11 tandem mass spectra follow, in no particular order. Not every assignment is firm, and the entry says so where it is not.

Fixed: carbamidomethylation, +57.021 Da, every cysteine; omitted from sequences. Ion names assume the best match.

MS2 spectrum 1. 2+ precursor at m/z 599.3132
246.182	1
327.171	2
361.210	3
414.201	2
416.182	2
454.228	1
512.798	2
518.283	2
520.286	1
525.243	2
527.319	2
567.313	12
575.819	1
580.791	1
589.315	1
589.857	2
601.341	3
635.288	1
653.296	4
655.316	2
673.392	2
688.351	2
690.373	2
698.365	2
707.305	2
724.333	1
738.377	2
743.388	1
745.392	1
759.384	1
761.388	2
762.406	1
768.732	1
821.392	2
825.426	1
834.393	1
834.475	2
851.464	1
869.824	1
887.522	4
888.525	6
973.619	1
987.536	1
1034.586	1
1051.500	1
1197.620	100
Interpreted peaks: y(3) 361.21 | y(6) 673.39 | y(7) 887.52 | b(3) 525.24 | b(4) 653.30 | b(5) 724.33 | b(8) 1051.50 | y(5)-H2O 527.32 | b(4)-H2O 635.29 | b(5)-NH3 707.31 | parent-CH4SO++ 567.31 | parent 1197.62
Assignment: YM(+15.99)K(+86.04)QAIVDK
How sure: 40%

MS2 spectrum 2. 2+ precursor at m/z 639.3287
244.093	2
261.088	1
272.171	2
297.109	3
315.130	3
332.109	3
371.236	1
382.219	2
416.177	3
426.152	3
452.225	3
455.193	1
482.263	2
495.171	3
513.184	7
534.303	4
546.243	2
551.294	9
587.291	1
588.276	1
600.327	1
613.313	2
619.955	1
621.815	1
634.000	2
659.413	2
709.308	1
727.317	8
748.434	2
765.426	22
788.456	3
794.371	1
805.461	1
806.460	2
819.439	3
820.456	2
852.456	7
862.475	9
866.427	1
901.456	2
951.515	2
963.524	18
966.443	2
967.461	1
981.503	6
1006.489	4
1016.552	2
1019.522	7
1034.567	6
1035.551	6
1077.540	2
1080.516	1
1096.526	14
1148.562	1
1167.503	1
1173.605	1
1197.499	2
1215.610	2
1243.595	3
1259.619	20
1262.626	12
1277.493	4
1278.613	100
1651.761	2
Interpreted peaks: y(2) 272.17 | y(3) 371.24 | y(4) 534.30 | y(5) 748.43 | y(6) 805.46 | y(7) 862.48 | y(8) 963.52 | y(8)++ 482.26 | y(9) 1034.57 | b(2) 244.09 | b(3) 315.13 | b(4) 416.18 | b(9) 1006.49 | y(9)-H2O 1016.55 | b(5)-H2O 455.19 | b(7)-NH3 727.32
Assignment: NEATGGK(+86.04)YVPR
How sure: 90%
Explained intensity: 20%
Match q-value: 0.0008
Termini: one end was not made by the enzyme
Order not fixed by the main ion series: N1-E2, P10-R11

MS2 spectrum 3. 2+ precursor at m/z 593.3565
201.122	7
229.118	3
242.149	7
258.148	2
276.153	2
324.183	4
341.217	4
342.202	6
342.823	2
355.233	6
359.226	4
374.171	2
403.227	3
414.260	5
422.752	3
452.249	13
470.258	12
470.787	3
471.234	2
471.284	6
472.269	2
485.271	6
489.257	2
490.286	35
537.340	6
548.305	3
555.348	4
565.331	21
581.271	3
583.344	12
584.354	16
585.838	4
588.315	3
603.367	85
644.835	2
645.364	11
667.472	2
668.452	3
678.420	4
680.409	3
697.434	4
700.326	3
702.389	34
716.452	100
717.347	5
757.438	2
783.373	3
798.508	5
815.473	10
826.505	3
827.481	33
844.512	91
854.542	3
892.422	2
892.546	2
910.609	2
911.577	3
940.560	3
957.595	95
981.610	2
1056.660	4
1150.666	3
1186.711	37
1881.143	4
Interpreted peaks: y(2) 276.15 | y(3) 490.29 | y(4) 603.37 | y(5) 716.45 | y(6) 844.51 | y(6)++ 422.75 | y(7) 957.60 | y(8) 1056.66 | b(2) 229.12 | b(3) 342.20 | b(4) 470.26 | b(5) 583.34 | y(2)-H2O 258.15 | y(3)-H2O 472.27 | y(6)-H2O 826.51 | y(6)-NH3 827.48 | y(7)-NH3 940.56 | y(7)-NH3++ 470.79 | b(4)-H2O 452.25 | b(5)-H2O 565.33 | b(6)-H2O 678.42 | b(7)-H2O 892.55 | a(2) 201.12 | a(5) 555.35 | parent-H2O++ 584.35 | int. LQ 242.15 | int. VLQ 341.22 | int. LQI 355.23
Assignment: EVLQILK(+86.04)EK
How sure: 90%
Explained intensity: 75%
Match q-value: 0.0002
Source protein: m-AAA protease-interacting protein 1, mitochondrial (Maip1, Q8BHE8)
Residues: 174-182
Order not fixed by the main ion series: E8-K9

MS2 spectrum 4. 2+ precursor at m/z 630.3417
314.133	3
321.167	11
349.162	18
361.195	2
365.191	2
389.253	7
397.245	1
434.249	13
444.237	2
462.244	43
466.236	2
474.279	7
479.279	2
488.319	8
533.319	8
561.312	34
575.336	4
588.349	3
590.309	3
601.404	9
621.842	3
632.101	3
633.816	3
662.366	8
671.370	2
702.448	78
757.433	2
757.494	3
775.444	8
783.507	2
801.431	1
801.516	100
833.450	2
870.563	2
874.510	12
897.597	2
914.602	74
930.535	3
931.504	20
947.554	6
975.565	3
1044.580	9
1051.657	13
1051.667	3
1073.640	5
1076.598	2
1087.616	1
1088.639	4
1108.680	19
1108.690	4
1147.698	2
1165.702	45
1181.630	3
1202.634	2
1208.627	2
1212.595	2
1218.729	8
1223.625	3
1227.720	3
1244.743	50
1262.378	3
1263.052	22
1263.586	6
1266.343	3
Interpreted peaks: y(2) 361.20 | y(3) 474.28 | y(6) 931.50 | y(7) 1044.58 | b(5) 671.37
Assignment: SQIQK(+86.04)DLWR
How sure: 40%

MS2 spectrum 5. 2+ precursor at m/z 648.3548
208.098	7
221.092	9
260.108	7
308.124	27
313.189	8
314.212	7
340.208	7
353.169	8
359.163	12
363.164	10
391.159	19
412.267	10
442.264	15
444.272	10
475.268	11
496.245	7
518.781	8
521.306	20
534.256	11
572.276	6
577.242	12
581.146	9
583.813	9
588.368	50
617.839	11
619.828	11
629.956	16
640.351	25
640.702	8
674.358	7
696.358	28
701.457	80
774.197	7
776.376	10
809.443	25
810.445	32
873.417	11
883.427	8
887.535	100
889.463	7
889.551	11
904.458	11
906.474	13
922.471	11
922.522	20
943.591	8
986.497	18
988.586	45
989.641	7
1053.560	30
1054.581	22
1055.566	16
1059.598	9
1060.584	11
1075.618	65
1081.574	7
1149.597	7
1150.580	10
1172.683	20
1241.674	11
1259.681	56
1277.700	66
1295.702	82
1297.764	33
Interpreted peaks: y(4) 588.37 | y(5) 701.46 | y(6) 887.54 | y(6)++ 444.27 | y(7) 988.59 | y(8) 1075.62 | b(2) 221.09 | b(3) 308.12 | b(7) 922.47 | b(9) 1149.60 | b(4)-H2O 391.16 | b(5)-H2O 577.24 | b(7)-H2O 904.46 | parent 1295.70 | int. K(+86.04)LN 442.26
Assignment: GYSTWLK(+86.04)LNK
How sure: 90%
Explained intensity: 43%
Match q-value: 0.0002
Source protein: Radixin (Rdx, P26043)
Residues: 54-63
Order not fixed by the main ion series: G1-Y2, L8-N9

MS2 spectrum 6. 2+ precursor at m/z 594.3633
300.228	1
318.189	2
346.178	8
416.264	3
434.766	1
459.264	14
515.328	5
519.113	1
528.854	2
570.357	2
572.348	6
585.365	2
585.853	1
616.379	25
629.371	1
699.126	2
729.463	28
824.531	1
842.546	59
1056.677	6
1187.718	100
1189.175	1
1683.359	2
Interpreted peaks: y(3) 416.26 | y(4) 515.33 | y(5) 616.38 | y(6) 729.46 | y(7) 842.55 | y(8) 1056.68 | b(2) 346.18 | b(3) 459.26 | b(4) 572.35 | y(7)-H2O 824.53 | a(2) 318.19 | parent-NH3++ 585.85 | parent 1187.72
Assignment: MK(+86.04)LLTVQLR
How sure: 90%
Explained intensity: 95%
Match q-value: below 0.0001
Source protein: Apoptosis-associated speck-like protein containing a CARD (Pycard, Q9EPB4)
Residues: 25-33
Order not fixed by the main ion series: Q7-R9

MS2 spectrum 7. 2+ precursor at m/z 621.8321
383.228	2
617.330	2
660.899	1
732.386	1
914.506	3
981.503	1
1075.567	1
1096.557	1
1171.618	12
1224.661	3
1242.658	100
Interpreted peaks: y(10) 1171.62 | b(3) 383.23 | b(10) 1096.56 | parent 1242.66
Assignment: APK(+86.04)EDIDAAVK
How sure: 35%

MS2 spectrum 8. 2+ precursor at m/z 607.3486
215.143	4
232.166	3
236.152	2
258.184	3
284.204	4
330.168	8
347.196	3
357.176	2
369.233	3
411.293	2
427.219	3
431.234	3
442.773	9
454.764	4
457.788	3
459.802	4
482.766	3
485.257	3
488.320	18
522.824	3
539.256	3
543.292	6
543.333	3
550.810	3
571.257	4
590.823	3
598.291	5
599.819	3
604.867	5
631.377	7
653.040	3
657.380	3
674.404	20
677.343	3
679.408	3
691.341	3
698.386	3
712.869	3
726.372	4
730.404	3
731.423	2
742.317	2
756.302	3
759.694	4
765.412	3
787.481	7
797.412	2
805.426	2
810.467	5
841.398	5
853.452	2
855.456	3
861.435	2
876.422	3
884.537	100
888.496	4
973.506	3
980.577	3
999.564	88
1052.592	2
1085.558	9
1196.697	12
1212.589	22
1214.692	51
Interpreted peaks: y(3) 488.32 | y(4) 674.40 | y(5) 787.48 | y(6) 884.54 | y(6)++ 442.77 | y(7) 999.56 | b(3) 330.17 | b(4) 427.22 | b(6) 726.37 | y(4)-NH3 657.38 | a(6) 698.39
Assignment: TLDPLWK(+86.04)VR
How sure: 90%
Explained intensity: 51%
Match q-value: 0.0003
Source protein: Serine/threonine-protein kinase MRCK beta (Cdc42bpb, Q7TT50)
Residues: 858-866
Order not fixed by the main ion series: T1-L2, K7-R9

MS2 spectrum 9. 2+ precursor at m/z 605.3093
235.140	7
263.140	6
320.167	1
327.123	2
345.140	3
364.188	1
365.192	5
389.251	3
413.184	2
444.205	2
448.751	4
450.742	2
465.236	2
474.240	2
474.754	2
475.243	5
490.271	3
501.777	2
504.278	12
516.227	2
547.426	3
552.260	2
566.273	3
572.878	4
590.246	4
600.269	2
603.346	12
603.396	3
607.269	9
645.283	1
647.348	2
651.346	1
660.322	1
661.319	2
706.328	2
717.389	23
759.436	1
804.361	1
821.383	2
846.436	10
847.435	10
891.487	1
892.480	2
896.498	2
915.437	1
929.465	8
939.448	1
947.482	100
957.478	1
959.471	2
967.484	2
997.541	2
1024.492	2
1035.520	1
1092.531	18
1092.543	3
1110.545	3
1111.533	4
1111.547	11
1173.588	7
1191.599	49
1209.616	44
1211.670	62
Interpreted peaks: y(2) 389.25 | y(3) 504.28 | y(4) 603.35 | y(5) 717.39 | y(6) 846.44 | y(7) 947.48 | y(7)++ 474.24 | y(8) 1110.55 | b(2) 263.14 | b(3) 364.19 | b(5) 607.27 | y(7)-H2O 929.47 | y(7)-H2O++ 465.24 | y(8)-H2O 1092.53 | b(5)-NH3 590.25 | a(2) 235.14 | parent 1209.62 | int. TEN 345.14 | y(6) iso1 847.44
Assignment: VYTENVDK(+86.04)R
How sure: 90%
Explained intensity: 57%
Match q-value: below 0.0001
Source protein: Extended synaptotagmin-2 (Esyt2, Q3TZZ7)
Residues: 178-186
Order not fixed by the main ion series: K8-R9

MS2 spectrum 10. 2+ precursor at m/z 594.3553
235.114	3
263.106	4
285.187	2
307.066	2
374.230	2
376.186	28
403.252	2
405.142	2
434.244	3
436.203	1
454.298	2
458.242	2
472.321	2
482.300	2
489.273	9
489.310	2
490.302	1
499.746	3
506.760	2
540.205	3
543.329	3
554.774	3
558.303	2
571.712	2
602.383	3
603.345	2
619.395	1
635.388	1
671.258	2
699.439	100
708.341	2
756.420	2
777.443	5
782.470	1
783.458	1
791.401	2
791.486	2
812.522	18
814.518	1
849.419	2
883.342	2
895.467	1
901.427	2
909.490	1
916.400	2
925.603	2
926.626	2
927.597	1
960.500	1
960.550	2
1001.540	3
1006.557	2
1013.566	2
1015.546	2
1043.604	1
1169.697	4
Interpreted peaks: y(4) 489.31 | y(5) 602.38 | y(6) 699.44 | y(7) 812.52 | y(8) 925.60 | b(2) 263.11 | b(3) 376.19 | b(4) 489.27 | b(7) 756.42 | int. PIGK(+86.04) 482.30
Assignment: DFLIPIGK(+86.04)AK
How sure: 75%
Alternatives: DFLIPIGKAK(+86.04) - 10%
Source protein: Pyruvate dehydrogenase E1 component subunit beta, mitochondrial (Pdhb, Q9D051)
Residues: 220-229

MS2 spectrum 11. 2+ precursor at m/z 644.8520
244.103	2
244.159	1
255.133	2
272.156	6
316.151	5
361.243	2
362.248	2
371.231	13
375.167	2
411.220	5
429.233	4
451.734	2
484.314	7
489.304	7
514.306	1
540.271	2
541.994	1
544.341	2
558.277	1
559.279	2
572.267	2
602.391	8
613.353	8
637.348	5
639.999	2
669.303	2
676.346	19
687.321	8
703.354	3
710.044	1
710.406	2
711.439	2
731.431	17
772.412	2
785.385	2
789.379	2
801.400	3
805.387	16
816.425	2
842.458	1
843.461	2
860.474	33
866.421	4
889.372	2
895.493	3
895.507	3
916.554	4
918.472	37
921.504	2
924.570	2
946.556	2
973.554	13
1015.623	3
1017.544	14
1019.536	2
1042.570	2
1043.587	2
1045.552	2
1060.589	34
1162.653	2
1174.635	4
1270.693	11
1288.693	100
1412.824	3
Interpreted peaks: y(2) 361.24 | y(3) 489.30 | y(4) 602.39 | y(5) 731.43 | y(6) 860.47 | y(7) 973.55 | y(8) 1060.59 | b(3) 316.15 | b(4) 429.23 | b(5) 558.28 | b(6) 687.32 | y(6)-H2O 842.46 | y(8)-H2O 1042.57 | b(4)-H2O 411.22 | b(5)-H2O 540.27 | b(6)-H2O 669.30 | parent 1288.69 | y(6)-H2O iso1 843.46
Assignment: DLSLEEIQK(+86.04)K
How sure: 85%
Explained intensity: 53%
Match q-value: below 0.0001
Order not fixed by the main ion series: D1-L2, K9-K10

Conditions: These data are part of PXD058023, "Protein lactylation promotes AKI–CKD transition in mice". Taxon: Mus musculus. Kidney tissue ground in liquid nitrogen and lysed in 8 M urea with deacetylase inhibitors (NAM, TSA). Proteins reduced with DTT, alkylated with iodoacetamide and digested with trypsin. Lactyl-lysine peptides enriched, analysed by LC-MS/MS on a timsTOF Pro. Digestion protease: trypsin. Which instrument? timsTOF Pro. Peaks come from MaxQuant's processed lists, in which most multiply charged fragments are given as 1+.